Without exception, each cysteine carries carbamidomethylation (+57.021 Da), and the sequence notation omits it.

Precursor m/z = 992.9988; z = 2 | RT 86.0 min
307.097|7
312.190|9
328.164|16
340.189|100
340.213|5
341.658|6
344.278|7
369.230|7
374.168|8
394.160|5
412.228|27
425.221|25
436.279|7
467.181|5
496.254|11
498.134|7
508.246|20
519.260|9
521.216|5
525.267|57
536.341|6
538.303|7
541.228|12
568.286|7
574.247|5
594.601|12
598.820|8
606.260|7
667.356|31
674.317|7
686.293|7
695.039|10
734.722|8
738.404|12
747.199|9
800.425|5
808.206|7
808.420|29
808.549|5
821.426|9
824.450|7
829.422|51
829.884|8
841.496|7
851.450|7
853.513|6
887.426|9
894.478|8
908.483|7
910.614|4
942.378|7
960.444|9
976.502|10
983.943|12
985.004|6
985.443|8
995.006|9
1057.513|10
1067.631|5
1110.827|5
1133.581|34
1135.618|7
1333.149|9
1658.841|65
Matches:
#1 (fo)-WLPLEANPEVMNQFLR (weak)
Measured neutral mass: 1983.983 Da
Fragment annotation: [(328.164, "b2"), (340.189, "int PLE"), (425.221, "b3"), (521.216, "int MNQF"), (525.267, "int PLEAN"), (538.303, "b4"), (667.356, "b5"), (808.420, "y6"), (829.422, "y14^2"), (1133.581, "y9")]

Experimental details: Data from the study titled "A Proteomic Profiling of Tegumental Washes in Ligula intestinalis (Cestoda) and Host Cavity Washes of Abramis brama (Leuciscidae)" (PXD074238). The protein sample was treated with trypsin for digestion. These spectra were measured on timsTOF Pro.